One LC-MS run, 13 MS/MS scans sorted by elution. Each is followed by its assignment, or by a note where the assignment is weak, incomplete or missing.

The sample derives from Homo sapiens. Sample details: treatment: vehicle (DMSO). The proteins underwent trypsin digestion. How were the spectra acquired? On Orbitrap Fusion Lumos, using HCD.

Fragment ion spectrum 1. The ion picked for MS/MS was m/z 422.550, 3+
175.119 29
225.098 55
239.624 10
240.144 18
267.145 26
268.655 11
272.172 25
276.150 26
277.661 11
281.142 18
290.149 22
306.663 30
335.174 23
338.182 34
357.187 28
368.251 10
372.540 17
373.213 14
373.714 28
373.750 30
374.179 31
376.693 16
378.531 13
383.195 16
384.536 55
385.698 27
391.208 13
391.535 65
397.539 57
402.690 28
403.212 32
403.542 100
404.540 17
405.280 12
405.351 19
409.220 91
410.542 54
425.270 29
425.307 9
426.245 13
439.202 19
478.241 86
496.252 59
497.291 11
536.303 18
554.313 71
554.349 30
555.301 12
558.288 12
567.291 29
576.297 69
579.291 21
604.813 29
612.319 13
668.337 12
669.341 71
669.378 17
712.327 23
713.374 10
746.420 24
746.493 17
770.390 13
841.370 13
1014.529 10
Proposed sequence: unknown

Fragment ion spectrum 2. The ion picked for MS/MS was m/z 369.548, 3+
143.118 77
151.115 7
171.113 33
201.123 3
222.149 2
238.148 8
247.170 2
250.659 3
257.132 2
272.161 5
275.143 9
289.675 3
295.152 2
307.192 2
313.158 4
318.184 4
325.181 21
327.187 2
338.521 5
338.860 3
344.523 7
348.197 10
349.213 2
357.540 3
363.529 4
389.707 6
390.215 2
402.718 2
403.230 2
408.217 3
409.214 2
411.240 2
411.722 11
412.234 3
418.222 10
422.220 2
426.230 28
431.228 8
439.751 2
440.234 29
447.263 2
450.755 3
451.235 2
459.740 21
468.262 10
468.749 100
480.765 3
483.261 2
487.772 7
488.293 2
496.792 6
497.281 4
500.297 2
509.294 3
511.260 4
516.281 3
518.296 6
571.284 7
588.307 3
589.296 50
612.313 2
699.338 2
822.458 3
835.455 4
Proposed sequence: no peptide assigned

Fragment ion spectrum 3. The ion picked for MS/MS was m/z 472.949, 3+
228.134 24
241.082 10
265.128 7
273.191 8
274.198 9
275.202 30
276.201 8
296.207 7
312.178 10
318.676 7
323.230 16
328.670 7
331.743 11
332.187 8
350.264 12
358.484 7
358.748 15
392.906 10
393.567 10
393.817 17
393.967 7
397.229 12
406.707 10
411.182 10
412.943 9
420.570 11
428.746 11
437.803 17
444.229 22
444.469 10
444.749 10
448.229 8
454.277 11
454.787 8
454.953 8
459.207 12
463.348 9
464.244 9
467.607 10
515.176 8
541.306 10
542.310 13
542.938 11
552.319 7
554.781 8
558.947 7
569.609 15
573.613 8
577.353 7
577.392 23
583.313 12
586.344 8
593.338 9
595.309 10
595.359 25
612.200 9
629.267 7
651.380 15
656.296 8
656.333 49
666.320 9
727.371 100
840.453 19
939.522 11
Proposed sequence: no confident match

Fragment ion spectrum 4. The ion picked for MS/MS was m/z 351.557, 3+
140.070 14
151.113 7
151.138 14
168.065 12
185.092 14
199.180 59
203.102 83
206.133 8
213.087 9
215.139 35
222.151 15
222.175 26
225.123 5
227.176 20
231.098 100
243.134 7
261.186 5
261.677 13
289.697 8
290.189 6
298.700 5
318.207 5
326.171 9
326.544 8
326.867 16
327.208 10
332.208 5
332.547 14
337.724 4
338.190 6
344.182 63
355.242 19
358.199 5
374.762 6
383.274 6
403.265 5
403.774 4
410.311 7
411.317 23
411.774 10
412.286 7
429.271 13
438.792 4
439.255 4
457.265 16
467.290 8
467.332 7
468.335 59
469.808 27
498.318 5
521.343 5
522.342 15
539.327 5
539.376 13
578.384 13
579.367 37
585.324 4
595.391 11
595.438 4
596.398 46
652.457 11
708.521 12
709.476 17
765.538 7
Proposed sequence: no reliable match

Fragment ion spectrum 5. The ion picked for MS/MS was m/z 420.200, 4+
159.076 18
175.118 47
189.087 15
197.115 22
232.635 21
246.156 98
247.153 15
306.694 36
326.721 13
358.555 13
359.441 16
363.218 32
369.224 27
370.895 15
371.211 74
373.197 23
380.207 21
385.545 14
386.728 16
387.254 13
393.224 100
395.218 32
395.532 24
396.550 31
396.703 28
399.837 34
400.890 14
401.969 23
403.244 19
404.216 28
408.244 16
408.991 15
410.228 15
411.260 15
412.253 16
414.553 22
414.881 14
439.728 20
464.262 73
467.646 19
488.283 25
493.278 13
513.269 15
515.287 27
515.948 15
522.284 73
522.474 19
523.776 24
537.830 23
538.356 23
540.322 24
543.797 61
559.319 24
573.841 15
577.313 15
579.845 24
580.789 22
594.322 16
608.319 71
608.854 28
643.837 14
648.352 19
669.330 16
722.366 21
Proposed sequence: none found

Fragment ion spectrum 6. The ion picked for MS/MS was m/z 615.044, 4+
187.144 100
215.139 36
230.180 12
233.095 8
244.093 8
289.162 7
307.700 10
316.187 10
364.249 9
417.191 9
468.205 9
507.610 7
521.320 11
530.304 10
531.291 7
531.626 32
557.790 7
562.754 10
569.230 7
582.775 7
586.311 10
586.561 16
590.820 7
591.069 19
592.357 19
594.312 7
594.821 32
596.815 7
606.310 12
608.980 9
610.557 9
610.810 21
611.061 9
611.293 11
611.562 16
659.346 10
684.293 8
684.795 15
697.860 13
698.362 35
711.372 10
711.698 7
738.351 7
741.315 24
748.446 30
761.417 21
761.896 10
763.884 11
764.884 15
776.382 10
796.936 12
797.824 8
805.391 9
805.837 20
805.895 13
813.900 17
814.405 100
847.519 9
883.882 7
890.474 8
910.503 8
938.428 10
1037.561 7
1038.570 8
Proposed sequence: HIDC(cam)AHVYQNENEVGVAIQEK(+4), 0.85
Ion assignments:
ion	m/z
y7	748.446
b12 2+	741.315
b13 2+	805.837
y5	592.357
y4	521.320
b9 2+	562.754
y8	847.519
b7 2+	417.191
b11 2+	684.293
b15 2+	883.882

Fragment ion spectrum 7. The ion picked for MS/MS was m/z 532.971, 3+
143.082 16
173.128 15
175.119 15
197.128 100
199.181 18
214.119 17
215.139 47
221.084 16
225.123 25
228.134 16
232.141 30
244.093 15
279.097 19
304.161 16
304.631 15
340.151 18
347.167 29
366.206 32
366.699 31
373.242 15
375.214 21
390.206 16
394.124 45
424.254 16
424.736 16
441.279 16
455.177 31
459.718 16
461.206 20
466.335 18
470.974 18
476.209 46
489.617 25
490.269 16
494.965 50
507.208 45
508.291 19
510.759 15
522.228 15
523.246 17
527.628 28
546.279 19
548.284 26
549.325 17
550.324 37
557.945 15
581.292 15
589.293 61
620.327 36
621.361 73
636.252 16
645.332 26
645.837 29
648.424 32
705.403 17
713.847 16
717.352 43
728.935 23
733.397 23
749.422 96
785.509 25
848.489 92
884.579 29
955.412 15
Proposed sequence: RLLQRERPSAASGR, 0.30
Ion assignments:
ion	m/z
y2	232.141
y6	548.284
y7	645.332
y4	390.206
y1	175.119

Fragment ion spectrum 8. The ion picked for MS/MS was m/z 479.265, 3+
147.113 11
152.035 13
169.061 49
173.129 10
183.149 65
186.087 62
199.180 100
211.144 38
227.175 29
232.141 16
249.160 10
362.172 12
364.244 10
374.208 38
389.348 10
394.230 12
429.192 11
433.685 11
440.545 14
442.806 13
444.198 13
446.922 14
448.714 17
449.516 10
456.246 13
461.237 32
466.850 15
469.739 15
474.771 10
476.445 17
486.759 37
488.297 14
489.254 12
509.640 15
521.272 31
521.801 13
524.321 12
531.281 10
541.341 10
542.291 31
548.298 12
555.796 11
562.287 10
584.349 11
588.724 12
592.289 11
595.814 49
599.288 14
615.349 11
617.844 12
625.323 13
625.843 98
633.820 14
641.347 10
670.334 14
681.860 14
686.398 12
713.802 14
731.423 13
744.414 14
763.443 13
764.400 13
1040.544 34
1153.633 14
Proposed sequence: no confident match

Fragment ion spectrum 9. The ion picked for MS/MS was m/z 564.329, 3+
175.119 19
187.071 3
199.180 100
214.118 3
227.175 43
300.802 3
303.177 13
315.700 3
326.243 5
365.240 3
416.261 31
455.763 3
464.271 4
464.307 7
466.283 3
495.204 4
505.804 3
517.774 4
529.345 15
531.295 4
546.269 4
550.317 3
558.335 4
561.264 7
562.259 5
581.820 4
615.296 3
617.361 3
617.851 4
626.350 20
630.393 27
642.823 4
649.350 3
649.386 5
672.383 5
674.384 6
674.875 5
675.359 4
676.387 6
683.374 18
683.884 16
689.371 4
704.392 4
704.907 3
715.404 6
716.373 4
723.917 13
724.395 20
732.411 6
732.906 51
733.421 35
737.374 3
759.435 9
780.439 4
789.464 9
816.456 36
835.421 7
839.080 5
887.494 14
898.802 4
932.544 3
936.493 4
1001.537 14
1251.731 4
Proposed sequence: unidentified

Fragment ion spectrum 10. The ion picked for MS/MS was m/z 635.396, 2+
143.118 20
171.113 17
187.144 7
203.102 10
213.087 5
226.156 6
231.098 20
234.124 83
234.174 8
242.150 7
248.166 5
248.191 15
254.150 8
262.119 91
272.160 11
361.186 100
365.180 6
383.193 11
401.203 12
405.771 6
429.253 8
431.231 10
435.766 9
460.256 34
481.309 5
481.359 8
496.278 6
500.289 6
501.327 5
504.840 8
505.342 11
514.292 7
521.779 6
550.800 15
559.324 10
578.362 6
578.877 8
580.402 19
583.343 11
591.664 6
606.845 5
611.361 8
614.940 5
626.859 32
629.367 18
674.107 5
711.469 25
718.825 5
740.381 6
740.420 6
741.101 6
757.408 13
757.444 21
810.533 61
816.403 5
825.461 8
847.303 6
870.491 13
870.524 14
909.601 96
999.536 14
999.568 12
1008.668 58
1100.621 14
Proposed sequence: NFVVVMVTK(+4)PK(+4), 0.99
Ion assignments:
ion	m/z
b3	361.186
y8	909.601
b2	262.119
a2	234.124
y7	810.533
y9	1008.668
b4	460.256
y6	711.469
y2	248.191
b5	559.324
internal VMVT	431.231
y4	481.359
internal VVVM	429.253
internal TK(+4)	234.174
y9 2+	504.840
y7 2+	405.771

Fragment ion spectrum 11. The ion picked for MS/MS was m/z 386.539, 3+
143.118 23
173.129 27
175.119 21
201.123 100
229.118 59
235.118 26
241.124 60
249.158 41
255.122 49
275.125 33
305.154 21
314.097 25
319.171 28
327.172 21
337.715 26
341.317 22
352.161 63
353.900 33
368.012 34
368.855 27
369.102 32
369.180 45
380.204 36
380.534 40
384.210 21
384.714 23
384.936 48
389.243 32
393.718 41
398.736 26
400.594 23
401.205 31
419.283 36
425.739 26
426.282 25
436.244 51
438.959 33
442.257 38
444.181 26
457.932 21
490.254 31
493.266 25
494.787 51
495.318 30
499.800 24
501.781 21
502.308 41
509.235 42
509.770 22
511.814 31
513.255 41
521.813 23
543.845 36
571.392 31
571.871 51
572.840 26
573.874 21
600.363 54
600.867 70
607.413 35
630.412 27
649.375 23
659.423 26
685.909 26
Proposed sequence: no confident match

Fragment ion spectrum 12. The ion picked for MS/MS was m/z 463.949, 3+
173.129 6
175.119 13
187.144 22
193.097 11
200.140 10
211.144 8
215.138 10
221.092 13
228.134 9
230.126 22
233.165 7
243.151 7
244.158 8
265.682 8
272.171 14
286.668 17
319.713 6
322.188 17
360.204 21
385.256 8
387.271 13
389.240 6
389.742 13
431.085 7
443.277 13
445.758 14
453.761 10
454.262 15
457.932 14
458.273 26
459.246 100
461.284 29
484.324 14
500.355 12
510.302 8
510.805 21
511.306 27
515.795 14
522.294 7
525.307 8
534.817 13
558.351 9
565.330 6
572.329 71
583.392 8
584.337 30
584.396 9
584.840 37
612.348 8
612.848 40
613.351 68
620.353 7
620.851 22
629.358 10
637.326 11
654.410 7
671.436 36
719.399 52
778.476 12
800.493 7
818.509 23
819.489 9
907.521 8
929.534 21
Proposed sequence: not identified

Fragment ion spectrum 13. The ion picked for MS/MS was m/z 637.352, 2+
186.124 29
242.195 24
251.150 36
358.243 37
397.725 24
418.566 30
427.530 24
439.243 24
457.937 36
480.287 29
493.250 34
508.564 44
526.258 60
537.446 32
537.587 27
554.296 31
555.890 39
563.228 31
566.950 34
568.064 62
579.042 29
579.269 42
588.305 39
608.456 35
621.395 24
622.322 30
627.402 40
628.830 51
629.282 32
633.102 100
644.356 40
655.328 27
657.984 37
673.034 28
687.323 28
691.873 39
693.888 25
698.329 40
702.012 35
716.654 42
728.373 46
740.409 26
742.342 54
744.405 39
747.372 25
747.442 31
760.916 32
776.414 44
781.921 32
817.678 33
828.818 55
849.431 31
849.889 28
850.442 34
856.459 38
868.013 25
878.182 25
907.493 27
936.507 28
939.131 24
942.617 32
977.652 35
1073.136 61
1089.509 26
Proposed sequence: unidentified